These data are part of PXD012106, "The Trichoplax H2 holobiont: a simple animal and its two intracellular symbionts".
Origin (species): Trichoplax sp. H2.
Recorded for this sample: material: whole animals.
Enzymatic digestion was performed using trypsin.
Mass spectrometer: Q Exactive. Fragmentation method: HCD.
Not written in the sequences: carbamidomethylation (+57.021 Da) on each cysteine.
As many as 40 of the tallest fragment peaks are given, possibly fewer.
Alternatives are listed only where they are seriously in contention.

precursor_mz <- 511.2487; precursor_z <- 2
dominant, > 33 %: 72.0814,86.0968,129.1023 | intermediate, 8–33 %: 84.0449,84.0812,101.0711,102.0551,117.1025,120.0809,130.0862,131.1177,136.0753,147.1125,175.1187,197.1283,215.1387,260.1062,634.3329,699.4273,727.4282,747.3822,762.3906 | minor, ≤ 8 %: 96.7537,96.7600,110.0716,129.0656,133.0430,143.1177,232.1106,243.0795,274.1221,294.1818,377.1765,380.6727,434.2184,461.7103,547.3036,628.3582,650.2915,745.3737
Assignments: {"72.0814": "imm V", "84.0449": "imm Q-NH3", "86.0968": "imm L/I", "101.0711": "imm Q", "133.0430": "imm C(cam)", "175.1187": "y1", "232.1106": "a2", "260.1062": "b2", "434.2184": "y3", "461.7103": "y7(2+)", "547.3036": "y4", "634.3329": "y5", "762.3906": "y6"}
Top hit: VCQSLMQR
Confidence in the match: 99%
PTMs: only the fixed ones; Theoretical neutral mass: 1020.4845 Da; Precursor error: -1.6 ppm; Backbone bonds with an ion: 6 of 7